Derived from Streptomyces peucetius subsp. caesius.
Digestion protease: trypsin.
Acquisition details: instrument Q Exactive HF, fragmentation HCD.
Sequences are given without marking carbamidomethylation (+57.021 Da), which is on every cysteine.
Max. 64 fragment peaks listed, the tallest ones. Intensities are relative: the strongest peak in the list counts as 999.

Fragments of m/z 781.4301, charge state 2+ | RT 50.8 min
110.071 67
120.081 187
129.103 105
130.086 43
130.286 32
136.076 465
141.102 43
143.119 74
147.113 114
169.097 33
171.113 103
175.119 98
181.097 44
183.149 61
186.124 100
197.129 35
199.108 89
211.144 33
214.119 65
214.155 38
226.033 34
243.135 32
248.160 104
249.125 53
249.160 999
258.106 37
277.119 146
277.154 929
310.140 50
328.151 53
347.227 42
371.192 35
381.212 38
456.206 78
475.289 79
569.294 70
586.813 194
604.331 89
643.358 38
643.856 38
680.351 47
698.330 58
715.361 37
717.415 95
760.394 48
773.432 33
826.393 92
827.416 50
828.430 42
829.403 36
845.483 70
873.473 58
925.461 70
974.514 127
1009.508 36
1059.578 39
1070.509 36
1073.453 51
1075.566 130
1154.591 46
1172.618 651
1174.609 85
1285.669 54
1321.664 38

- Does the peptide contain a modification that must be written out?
  No, none.

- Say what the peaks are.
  {"y1 +K": 147.113, "y2 +T": 248.160, "y3 +V": 347.227, "y4 +Q": 475.289, "y5 +E": 604.331, "y6 +L": 717.415, "y7 +Q": 845.483, "y8 +E": 974.514, "y9 +T": 1075.566, "y10 +P": 1172.618, "y10 2+": 586.813, "y11 2+ +I": 643.358, "b2 +LY": 277.154, "y1-H2O": 129.103, "y1-NH3": 130.086, "a2": 249.160, "internal PT-CO": 171.113, "internal PT-H2O": 181.097, "internal IP-CO": 183.149, "internal PT": 199.108, "internal IP": 211.144, "internal LE": 243.135, "internal PTE-H2O": 310.140, "internal PTE": 328.151, "internal EQL": 371.192, "internal PTEQ": 456.206, "internal PTEQL": 569.294, "imm. Y": 136.076, "y11 2+ 13C": 643.856}

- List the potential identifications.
  LYIPTEQLEQVTK [firm]

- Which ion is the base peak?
  The peak at m/z 249.160 comes from a2, that is, the first 2 residues (LY), charge 1+, minus CO.

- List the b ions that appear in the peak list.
  b2.

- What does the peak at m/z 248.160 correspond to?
  The ion y2 accounts for m/z 248.160: the last 2 residues (TK), charge 1+.